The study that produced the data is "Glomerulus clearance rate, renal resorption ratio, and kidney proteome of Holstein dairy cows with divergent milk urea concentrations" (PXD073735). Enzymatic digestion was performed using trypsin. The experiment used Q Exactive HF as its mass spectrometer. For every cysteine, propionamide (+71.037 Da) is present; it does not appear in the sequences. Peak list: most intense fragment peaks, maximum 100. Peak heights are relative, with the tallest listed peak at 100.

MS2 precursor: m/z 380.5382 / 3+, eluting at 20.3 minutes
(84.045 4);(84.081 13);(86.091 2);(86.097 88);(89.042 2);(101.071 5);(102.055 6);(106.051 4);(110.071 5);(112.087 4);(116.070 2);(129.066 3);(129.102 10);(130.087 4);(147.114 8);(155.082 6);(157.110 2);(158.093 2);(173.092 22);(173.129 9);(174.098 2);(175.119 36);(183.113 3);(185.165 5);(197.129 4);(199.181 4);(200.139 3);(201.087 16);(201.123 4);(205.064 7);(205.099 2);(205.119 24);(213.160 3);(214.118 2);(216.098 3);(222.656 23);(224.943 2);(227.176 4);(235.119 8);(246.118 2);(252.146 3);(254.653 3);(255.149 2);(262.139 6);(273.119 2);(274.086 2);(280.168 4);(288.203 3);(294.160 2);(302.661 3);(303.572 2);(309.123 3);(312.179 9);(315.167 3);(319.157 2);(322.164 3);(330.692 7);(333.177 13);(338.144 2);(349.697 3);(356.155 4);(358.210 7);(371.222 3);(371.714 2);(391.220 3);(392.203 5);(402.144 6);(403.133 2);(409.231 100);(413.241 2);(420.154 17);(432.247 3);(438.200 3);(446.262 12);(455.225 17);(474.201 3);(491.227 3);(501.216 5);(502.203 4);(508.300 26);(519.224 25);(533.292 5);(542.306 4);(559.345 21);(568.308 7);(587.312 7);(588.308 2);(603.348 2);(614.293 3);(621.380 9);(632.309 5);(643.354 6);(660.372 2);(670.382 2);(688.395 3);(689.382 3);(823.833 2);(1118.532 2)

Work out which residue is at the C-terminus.
Residue: arginine (R).

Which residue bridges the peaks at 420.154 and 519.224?
The gap is 99.070, which matches valine (V), residue mass 99.068.

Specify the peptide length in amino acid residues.
Residues: 10.

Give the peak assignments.
175.12 → y1
312.18 → y2
409.23 → y3
205.12 → y3++
508.30 → y4
254.65 → y4++
621.38 → y5
205.06 → b2
420.15 → b4
519.22 → b5
632.31 → b6
157.11 → y1-H2O
158.09 → y1-NH3
391.22 → y3-H2O
392.20 → y3-NH3
274.09 → b3-H2O
356.16 → b4-CH4SO
402.14 → b4-H2O
403.13 → b4-NH3
455.23 → b5-CH4SO
501.22 → b5-H2O
568.31 → b6-CH4SO
614.29 → b6-H2O
491.23 → a5
185.17 → internal-VI-CO
197.13 → internal-VP
213.16 → internal-VI
216.10 → internal-SQ
235.12 → internal-PH
273.12 → internal-GSQ
315.17 → internal-SQV
84.05 → immonium Q-NH3
86.10 → immonium L/I
101.07 → immonium Q
110.07 → immonium H
112.09 → immonium R-NH3

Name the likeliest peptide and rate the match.
* M(ox)GSQVIVPHR: 0.99

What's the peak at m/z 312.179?
You are looking at y2 at m/z 312.179, which corresponds to the last 2 residues (HR), charge 1+.

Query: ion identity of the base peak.
m/z 409.231, ion y3, the last 3 residues (PHR), charge 1+.

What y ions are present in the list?
y1, y2, y3, y4 and y5.